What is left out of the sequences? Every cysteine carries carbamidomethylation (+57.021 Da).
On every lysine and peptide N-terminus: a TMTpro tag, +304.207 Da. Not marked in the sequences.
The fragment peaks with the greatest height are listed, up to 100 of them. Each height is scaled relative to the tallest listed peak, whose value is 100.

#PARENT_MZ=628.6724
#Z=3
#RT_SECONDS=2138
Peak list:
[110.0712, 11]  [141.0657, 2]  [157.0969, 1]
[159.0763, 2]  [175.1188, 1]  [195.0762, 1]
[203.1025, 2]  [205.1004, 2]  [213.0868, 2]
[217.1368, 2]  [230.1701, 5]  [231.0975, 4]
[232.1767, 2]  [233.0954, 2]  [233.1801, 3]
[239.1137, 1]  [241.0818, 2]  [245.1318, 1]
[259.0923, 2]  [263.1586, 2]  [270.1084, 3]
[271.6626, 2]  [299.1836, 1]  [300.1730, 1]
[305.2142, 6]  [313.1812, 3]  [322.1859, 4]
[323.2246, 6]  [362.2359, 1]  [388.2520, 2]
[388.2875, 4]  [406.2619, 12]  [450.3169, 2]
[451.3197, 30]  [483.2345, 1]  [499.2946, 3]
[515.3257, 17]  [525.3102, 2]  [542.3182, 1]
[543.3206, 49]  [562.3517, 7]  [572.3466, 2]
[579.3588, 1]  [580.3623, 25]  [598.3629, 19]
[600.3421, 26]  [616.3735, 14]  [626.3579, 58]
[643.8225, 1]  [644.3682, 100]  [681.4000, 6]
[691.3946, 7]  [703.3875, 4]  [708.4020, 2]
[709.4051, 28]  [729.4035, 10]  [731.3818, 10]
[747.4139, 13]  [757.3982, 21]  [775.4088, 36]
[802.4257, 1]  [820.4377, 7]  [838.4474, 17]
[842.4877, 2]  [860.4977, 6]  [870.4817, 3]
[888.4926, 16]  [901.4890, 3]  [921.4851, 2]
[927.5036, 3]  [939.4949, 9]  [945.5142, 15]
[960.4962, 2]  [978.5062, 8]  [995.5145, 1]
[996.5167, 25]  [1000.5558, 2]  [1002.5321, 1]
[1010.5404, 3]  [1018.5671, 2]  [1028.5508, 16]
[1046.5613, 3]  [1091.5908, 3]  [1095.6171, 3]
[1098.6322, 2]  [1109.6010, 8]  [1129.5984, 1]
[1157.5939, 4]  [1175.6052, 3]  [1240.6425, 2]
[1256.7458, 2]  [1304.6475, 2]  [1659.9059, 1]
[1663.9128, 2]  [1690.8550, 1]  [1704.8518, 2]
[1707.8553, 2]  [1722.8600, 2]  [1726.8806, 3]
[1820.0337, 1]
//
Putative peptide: THTMLGTEEEK - 0.99
Modified residues: only the fixed ones | Chemical formula: C68[13C]14H136N16[15N]4O27S | Calculated mass: 1882.9956 Da | Error: -0.1 ppm | Matched intensity: 79% | Cleavages seen: 10 of 10 | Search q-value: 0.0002 | Order taken from the database: none
Interpreted peaks: immonium H at 110.0712; GT-H2O internal at 141.0657; GT internal at 159.0763; TE-CO internal at 203.1025; TM-CO internal at 205.1004; TE-H2O internal at 213.0868; ML-CO internal at 217.1368; TE internal at 231.0975; TM internal at 233.0954; HT internal at 239.1137; EE-H2O internal at 241.0818; ML internal at 245.1318; EE internal at 259.0923; b2-H2O^2 at 263.1586; whole tag at 305.2142; b1 at 406.2619; y1 at 451.3197; HTML internal at 483.2345; a2 at 515.3257; b2-H2O at 525.3102; b2 at 543.3206; y2-H2O at 562.3517; y2 at 580.3623; a3 at 616.3735; b3-H2O at 626.3579; b9-H2O^2 at 643.8225; b3 at 644.3682; y3-H2O at 691.3946; y3 at 709.4051; a4 at 747.4139; b4-H2O at 757.3982; b4 at 775.4088; y4-H2O at 820.4377; y4 at 838.4474; a5 at 860.4977; b5-H2O at 870.4817; b5 at 888.4926; y5-H2O at 921.4851; b6-H2O at 927.5036; y5 at 939.4949; b6 at 945.5142; y6-H2O at 978.5062; y6 at 996.5167; a7 at 1018.5671; b7-H2O at 1028.5508; b7 at 1046.5613; y7-H2O at 1091.5908; y7 at 1109.6010; b8-H2O at 1157.5939; b8 at 1175.6052; y8 at 1240.6425; b9 at 1304.6475

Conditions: The sample material stems from Rattus norvegicus. Recorded for this sample: material: hippocampus; time: aged (70 weeks old at start); tmt mix: ethanol gavage and water gavage rats; fraction: 21. Digestion protease: trypsin. The instrument used was Q Exactive HF.